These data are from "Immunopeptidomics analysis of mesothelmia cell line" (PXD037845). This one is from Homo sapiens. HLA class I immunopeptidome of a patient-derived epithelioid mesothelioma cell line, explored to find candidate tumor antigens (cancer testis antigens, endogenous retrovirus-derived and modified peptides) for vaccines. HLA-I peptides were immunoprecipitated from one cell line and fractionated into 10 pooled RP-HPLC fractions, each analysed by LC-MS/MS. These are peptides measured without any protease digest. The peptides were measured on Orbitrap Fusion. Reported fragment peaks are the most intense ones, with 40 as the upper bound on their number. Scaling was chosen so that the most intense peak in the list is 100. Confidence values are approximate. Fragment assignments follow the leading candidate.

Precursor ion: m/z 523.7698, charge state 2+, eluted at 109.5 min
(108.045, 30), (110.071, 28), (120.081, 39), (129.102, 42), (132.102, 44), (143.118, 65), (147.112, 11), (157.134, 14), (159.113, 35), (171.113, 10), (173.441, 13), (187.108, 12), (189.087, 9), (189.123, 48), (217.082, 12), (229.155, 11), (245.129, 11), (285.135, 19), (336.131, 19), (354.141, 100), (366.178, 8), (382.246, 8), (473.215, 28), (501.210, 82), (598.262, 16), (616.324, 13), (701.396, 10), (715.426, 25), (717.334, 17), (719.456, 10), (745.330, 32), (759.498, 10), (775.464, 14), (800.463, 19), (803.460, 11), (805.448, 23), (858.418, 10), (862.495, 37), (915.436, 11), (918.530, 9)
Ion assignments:
ion	m/z
y1 +I	132.102
y2 +G	189.123
b2 +SE	217.082
b3 +H	354.141
b4 +F	501.210
b5 +P	598.262
b6 +F	745.330
b7 +L	858.418
b8 +G	915.436
y2-H2O	171.113
b3-H2O	336.131
a2	189.087
a4	473.215
a6	717.334
int FP	245.129
int HF	285.135
H immonium	110.071
F immonium	120.081
Ranked matches:
- SEHFPFLGI - 99%
Chemical formula: C51H71N11O13 | Mass error: +1.7 ppm | Bonds covered: 7 of 8 | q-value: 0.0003 | Organism: Homo sapiens | Measured neutral mass: 1045.525 Da